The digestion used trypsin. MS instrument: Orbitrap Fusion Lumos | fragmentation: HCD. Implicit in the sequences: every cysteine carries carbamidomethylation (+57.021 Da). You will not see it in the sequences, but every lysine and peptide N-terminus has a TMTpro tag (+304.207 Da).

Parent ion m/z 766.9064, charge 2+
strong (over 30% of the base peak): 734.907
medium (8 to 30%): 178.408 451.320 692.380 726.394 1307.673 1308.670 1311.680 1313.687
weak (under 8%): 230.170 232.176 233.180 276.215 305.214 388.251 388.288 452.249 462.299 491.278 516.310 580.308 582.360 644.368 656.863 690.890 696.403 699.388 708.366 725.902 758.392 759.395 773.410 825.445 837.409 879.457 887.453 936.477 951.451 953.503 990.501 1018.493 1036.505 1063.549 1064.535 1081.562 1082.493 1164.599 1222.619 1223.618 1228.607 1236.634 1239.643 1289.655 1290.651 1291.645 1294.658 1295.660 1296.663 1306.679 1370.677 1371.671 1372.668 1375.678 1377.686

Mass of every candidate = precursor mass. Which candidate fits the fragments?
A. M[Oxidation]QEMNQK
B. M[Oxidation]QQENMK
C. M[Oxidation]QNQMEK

M[Oxidation]QQENMK, listed as B. Ion matches (b and y): 6 for A, 12 for B and 6 for C.

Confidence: confident, 99%
Peak annotations:
305.214  intact tag
451.320  y1
452.249  b1
516.310  b2-CH4SO
580.308  b2
582.360  y2
644.368  b3-CH4SO
696.403  y3
708.366  b3
734.907  precursor-CH4SO^2+
758.392  precursor-NH3^2+
773.410  b4-CH4SO
825.445  y4
837.409  b4
887.453  b5-CH4SO
936.477  y5-NH3
951.451  b5
953.503  y5
1018.493  b6-CH4SO
1063.549  y6-H2O
1064.535  y6-NH3
1081.562  y6
1082.493  b6